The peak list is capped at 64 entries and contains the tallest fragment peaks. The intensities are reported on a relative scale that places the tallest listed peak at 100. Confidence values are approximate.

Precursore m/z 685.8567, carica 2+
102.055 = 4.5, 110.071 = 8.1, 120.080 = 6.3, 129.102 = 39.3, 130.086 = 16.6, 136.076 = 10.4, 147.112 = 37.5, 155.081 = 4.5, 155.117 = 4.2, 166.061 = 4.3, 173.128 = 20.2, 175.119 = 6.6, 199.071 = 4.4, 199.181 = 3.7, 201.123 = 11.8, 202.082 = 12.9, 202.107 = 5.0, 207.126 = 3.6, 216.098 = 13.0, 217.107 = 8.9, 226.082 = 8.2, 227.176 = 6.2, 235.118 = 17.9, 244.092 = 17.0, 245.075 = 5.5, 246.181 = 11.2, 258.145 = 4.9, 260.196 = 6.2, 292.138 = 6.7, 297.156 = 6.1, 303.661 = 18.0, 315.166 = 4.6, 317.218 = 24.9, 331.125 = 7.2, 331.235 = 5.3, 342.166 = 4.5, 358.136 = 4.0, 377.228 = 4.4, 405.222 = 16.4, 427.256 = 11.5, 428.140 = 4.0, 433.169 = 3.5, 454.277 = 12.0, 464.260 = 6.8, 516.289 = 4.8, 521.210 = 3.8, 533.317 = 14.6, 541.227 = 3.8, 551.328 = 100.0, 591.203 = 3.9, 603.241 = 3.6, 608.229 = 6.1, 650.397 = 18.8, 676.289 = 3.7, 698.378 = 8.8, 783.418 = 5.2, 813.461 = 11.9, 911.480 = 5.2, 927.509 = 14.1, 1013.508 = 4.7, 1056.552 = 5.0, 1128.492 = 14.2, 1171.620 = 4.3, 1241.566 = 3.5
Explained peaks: 102.055 [Imm-E] | 110.071 [Imm-H] | 129.102 [y1-H2O+] | 130.086 [y1-NH3+] | 136.076 [Imm-Y] | 147.112 [y1+] | 173.128 [a2+] | 201.123 [b2+] | 202.082 [int. SN] | 207.126 [int. PH-CO] | 216.098 [int. NE-CO] | 226.082 [int. NE-H2O] | 235.118 [int. PH] | 244.092 [int. NE] | 260.196 [y2+] | 292.138 [int. PHG] | 297.156 [b3-H2O+] | 315.166 [b3+] | 317.218 [y3+] | 331.125 [int. SNE] | 358.136 [int. NEN] | 405.222 [int. PHGL] | 454.277 [y4+] | 464.260 [y8++] | 541.227 [b5-NH3+] | 551.328 [y5+] | 650.397 [y6+] | 813.461 [y7+] | 927.509 [y8+] | 1056.552 [y9+]
Assignment: ISNENYVPHGLK
P(correct): 0.99
Next best: none
Theoretical neutral mass: 1369.6990 Da | Matched intensity: 69% | Bonds covered: 10 of 11 | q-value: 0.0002 | Source protein: Exonuclease 3'-5' domain-containing protein 2 (EXD2, Q9NVH0) | Protein's organism: Homo sapiens | Residues whose order the peaks leave open: I1-S2

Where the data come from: Species in the dataset: Caenorhabditis elegans and Homo sapiens. The enzyme used for digestion was trypsin. Acquisition details: instrument Q Exactive HF, fragmentation HCD.